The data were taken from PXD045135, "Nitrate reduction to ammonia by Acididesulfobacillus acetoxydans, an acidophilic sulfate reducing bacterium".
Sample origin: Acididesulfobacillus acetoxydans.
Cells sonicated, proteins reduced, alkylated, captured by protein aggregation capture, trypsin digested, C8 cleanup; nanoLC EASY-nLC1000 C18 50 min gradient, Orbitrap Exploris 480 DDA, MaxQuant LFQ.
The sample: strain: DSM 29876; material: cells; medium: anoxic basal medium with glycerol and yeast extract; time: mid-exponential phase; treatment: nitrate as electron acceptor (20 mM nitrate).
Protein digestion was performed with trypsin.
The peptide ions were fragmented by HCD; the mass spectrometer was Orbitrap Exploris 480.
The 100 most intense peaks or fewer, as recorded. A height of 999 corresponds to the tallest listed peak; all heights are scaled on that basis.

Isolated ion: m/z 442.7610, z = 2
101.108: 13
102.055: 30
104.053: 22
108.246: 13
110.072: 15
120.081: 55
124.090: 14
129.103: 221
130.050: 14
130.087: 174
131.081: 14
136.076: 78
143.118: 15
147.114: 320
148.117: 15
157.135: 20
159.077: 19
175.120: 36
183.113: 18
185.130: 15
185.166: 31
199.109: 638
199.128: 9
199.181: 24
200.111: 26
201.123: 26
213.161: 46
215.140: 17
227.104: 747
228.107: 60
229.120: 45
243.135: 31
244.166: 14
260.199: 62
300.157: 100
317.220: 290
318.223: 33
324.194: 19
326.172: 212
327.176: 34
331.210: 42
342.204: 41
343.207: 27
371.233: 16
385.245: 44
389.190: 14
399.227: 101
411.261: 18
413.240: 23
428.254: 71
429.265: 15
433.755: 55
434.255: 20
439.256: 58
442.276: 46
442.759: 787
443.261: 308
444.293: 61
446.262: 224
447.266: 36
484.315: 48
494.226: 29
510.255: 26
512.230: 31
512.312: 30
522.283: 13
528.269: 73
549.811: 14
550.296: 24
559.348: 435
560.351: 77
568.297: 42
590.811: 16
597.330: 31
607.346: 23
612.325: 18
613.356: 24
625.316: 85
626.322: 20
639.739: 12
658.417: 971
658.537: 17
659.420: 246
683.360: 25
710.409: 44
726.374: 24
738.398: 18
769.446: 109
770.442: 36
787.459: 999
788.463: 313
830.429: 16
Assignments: 101.108 is Imm-K, 102.055 is Imm-E, 129.103 is y(1)-H2O, 130.087 is y(1)-NH3, 147.114 is y(1), 148.117 is y(1) isotope, 185.166 is int(VI-CO), 199.109 is a(2), 200.111 is a(2) isotope, 201.123 is int(EV-CO), 213.161 is int(VI), 215.140 is int(IE-CO), 227.104 is b(2), 228.107 is b(2) isotope, 229.120 is int(EV), 243.135 is int(IE), 260.199 is y(2), 300.157 is int(IEG), 317.220 is y(3), 318.223 is y(3) isotope, 324.194 is int(EVI-H2O), 326.172 is b(3), 327.176 is b(3) isotope, 342.204 is int(EVI), 399.227 is int(VIEG), 411.261 is a(4), 413.240 is int(IEGL), 428.254 is y(4)-H2O, 433.755 is precursor-H2O 2+, 434.255 is precursor-H2O 2+ isotope, 439.256 is b(4), 442.759 is precursor 2+, 443.261 is precursor 2+ isotope, 446.262 is y(4), 447.266 is y(4) isotope, 559.348 is y(5), 560.351 is y(5) isotope, 568.297 is b(5), 597.330 is a(6), 625.316 is b(6), 626.322 is b(6) isotope, 658.417 is y(6), 659.420 is y(6) isotope, 769.446 is y(7)-H2O, 787.459 is y(7), 788.463 is y(7) isotope
Best hit: PEVIEGLK 99%
Molecular formula: C40H69N9O13
Calculated mass: 883.5015 Da
Error: +6.7 ppm
Share of listed intensity explained: 87%
Backbone bonds with an ion: 7 of 7
Specificity: one end was not made by the enzyme